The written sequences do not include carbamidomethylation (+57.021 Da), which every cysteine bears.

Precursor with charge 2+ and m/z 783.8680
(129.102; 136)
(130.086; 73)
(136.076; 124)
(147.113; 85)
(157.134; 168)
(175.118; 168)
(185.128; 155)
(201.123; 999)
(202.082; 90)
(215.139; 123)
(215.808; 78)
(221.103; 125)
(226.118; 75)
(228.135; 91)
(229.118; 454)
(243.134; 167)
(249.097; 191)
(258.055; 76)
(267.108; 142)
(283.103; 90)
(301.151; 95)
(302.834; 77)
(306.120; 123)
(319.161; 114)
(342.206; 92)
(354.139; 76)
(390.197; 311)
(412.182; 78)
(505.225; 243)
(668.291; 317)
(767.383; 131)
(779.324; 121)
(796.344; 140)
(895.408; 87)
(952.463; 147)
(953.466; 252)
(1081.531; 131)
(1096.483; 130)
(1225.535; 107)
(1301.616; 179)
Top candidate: DIIESNVQYDAGDK
Probability correct: 99%
Modified residues: none | Elemental formula: C66H103N17O27 | Bonds covered: 10 of 13 | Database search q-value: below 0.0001 | From protein: Glutamine--fructose-6-phosphate aminotransferase [isomerizing] (glmS, B4F0F0) | Position in protein: 233-246 | Species: Proteus mirabilis | Measured neutral mass: 1565.721 Da | Residues whose order the peaks leave open: D1-I2, S5-N6, G12-D13
Peaks accounted for: a2 = 201.123; b2 = 229.118; y6 = 668.291; y4 = 390.197; y5 = 505.225; int(IE) = 243.134; y7 = 796.344; y1-H2O = 129.102; y10 = 1096.483; imm Y = 136.076; int(IE-CO) = 215.139; y7-NH3 = 779.324; y3 = 319.161; y11 = 1225.535; y3-H2O = 301.151; b3 = 342.206; int(VQ) = 228.135; int(SN) = 202.082; y8 = 895.408; y1 = 147.113; y1-NH3 = 130.086

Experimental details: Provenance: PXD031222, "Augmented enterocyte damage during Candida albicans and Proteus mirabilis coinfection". The study's record names Candida albicans and Proteus mirabilis HI4320. Sample details: strain: HI4320; medium: KBM cell culture medium; treatment: none (unconditioned medium); time: 5 h. Proteolysis: trypsin. Acquired on Q Exactive HF.